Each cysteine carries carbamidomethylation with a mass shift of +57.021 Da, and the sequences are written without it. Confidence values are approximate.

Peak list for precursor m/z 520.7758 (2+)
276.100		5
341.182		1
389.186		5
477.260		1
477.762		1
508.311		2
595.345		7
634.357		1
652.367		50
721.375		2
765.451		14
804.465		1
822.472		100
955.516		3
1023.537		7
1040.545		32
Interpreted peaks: {"y_3": 508.311, "y_4": 595.345, "y_5": 652.367, "y_6": 765.451, "y_7": 822.472, "y_8++": 477.260, "b_3": 276.100, "b_4": 389.186, "y_5-H2O": 634.357, "y_7-H2O": 804.465, "p": 1040.545}
Top hit: SMGLGSK[hydroxyisobutyryl]FK
Certainty: strong, 85%
Chemical formula: C46H77N11O14S
Matched intensity: 94%
Precursor neutral mass: 1039.537 Da
Order not shown by the fragments: K7-K9

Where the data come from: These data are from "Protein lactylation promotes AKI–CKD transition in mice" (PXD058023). Species sampled: Mus musculus. Conditions of this sample: material: kidney. The peptides come from proteins digested with trypsin. The spectra were recorded on timsTOF Pro. The software merged each recognised isotope cluster into one peak at charge 1.